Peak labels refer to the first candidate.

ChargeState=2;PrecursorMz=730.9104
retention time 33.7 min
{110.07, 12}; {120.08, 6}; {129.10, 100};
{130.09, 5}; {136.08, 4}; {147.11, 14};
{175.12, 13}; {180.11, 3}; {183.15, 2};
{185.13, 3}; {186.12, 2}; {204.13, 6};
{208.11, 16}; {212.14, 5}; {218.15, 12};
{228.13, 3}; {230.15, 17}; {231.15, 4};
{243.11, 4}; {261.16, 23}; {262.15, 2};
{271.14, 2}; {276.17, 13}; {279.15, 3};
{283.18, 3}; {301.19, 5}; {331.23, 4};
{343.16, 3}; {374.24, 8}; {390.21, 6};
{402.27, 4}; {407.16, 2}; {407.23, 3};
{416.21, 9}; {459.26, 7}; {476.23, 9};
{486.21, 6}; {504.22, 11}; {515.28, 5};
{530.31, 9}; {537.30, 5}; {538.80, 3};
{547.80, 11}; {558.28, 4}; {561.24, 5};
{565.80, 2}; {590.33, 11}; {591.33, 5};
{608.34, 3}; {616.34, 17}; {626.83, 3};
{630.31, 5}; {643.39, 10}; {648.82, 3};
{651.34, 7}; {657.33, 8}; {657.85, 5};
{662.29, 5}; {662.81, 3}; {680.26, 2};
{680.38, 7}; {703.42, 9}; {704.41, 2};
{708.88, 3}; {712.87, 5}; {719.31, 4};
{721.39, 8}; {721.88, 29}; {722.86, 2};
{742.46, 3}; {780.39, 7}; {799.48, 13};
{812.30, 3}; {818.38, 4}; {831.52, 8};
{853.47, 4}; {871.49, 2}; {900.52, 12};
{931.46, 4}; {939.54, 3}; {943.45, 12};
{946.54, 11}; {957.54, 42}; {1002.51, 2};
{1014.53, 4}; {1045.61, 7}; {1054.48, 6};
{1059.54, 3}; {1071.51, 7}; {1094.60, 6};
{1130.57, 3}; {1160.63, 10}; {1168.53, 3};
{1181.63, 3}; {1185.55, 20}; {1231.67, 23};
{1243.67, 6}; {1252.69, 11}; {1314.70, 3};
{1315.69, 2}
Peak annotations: y1-H2O+ at 129.10; y12+ at 1231.67; y12++ at 616.34; b2+ at 230.15; y1+ at 147.11; y2+ at 218.15; y6+ at 590.33; y9+ at 946.54; y11+ at 1160.63; b4+ at 416.21; y7+ at 703.42; y8+ at 831.52; y13++ at 680.38; y10+ at 1045.61; b12+ at 1243.67; y1-NH3+ at 130.09; b3+ at 301.19; b5+ at 515.28; b6+ at 630.31; b2-H2O+ at 212.14; y4+ at 402.27; y3+ at 331.23; b8-H2O+ at 853.47; b13+ at 1314.70; b10+ at 1059.54; b3-H2O+ at 283.18; b11+ at 1130.57; b8+ at 871.49; b11++ at 565.80
Peptide candidates:
1) TKADVDKLGMALAK: high
Theoretical neutral mass: 1459.8069 Da
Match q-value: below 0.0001
Residues the ladder does not order: G9-M10
Probably mixed in: FKNQYENYIGGK/2 at m/z 730.86, with y2+ at 204.13; y3+ at 261.16; b2+ at 276.17; y4+ at 374.24; b3+ at 390.21; y5+ at 537.30; y6+ at 651.34; y7+ at 780.39; y8+ at 943.45; y9+ at 1071.51; y10+ at 1185.55

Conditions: Species: Maribacter sp. MAR_2009_72. The sample: strain: MAR_2009_72 (DSM 29384); material: cells; medium: HaHa_100V with 0.3 g/L casamino acids; treatment: galactose; dose: 2 g/L; time: harvest at OD600 0.25. Protease for the digest: trypsin. Peptides were fragmented with HCD and the spectra were recorded on Q Exactive HF.